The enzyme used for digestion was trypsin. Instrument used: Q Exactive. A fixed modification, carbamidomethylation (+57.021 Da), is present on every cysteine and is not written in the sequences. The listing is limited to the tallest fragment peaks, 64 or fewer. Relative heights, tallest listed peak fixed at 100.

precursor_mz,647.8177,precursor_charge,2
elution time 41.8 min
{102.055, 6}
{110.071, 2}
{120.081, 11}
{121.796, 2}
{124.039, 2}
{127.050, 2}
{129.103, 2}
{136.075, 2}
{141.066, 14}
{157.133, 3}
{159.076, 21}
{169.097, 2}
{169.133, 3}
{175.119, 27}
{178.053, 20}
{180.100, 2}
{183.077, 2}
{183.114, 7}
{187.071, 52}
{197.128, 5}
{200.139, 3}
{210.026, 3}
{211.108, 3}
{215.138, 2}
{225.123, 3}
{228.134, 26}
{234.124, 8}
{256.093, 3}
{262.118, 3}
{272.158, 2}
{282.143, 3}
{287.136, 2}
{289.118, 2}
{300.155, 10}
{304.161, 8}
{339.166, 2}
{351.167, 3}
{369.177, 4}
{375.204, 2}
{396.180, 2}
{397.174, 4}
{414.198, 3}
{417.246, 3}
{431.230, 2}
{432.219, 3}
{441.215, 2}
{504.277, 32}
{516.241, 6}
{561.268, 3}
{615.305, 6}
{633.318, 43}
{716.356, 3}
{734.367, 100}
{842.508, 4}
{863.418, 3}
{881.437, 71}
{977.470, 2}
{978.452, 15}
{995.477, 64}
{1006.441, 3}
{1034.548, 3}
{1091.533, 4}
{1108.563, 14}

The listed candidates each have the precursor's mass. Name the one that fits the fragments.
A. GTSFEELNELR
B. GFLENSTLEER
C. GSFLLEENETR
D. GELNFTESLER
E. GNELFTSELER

The answer is GELNFTESLER, option D.

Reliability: confident
Annotation: 102.055 E immonium, 120.081 F immonium, 159.076 a2, 175.119 y1, 187.071 b2, 200.139 internal-LN-28, 228.134 internal-LN, 234.124 internal-NF-28, 262.118 internal-NF, 272.158 a3, 282.143 b3-18, 287.136 y2-17, 300.155 b3, 304.161 y2, 375.204 internal-LNF, 397.174 b4-17, 414.198 b4, 417.246 y3, 432.219 y7-18^2+, 504.277 y4, 561.268 b5, 615.305 y5-18, 633.318 y5, 716.356 y6-18, 734.367 y6, 863.418 y7-18, 881.437 y7, 977.470 y8-18, 978.452 y8-17, 995.477 y8, 1091.533 y9-17, 1108.563 y9